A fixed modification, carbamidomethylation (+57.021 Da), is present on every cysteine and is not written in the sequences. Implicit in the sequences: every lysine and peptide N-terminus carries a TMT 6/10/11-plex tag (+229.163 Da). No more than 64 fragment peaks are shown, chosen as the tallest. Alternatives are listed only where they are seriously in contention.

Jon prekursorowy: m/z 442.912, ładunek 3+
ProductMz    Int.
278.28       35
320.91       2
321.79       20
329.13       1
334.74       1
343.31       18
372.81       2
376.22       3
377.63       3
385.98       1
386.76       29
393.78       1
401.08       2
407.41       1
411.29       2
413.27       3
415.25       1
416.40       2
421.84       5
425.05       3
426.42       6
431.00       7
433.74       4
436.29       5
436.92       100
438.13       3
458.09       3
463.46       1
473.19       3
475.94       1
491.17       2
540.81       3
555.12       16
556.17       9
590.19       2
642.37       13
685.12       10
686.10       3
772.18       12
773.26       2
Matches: {"VNLESPGPER": "99%"}
Calculated mass: 1325.7142 Da | Matched intensity: 77% | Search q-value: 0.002 | Observed mass: 1325.714 Da | Order not shown by the fragments: V1-E4, G7-R10
Annotated peaks: y5^2 (278.28), y6^2 (321.79), b4^2 (343.31), b5^2 (386.76), b2-H2O (425.05), prec-H2O^3 (436.92), y4 (458.09), y5 (555.12), y6 (642.37), b4 (685.12), b4 13C (686.10), b5 (772.18), b5 13C (773.26)

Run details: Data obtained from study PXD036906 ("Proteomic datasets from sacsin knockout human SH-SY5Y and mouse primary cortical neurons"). The material is from Mus musculus. Enzymatic digestion was performed using trypsin. The technique used to fragment the peptides was CID. MS2 resolution: low (0.5 m/z tolerance).